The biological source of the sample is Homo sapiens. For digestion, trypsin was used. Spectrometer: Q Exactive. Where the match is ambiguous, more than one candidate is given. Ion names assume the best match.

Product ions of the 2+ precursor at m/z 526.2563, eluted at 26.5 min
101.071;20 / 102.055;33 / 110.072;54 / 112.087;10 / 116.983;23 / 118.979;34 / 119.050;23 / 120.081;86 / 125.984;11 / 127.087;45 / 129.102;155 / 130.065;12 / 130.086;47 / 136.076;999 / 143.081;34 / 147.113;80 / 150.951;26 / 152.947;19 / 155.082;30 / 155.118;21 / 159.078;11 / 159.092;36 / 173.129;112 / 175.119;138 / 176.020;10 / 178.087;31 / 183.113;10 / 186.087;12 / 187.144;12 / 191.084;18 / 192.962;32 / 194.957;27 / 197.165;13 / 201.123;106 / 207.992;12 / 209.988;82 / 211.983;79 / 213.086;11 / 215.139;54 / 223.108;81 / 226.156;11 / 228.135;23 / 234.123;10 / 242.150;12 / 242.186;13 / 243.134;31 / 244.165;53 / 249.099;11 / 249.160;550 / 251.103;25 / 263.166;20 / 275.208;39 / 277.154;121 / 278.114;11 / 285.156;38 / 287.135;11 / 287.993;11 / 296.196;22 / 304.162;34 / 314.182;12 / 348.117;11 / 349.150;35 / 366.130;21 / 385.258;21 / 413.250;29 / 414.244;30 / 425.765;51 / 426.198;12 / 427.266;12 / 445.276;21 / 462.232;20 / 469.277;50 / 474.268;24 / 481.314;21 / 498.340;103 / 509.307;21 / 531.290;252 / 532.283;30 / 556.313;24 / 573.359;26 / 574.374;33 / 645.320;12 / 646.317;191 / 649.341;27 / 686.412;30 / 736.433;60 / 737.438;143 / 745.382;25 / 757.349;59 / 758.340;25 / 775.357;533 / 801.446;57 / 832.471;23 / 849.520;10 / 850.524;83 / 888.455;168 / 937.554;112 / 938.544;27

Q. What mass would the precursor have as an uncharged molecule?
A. 1050.498 Da, which is the difference m/z − 1.00728 multiplied by 2.

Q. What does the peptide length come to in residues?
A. Its length is 9 residues.

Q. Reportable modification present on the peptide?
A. No modifications to list.

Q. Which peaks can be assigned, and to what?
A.
102.06	immonium E
112.09	immonium R-17
136.08	immonium Y
175.12	y1
215.14	int LE-28
228.14	int GGL
243.13	int LE
249.16	a2
277.15	b2
287.14	y2-17
304.16	y2
474.27	y4
531.29	y5
646.32	y6
757.35	y7-18
758.34	y7-17
775.36	y7

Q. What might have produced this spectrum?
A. YLEDGGLER
Estimated confidence: 0.99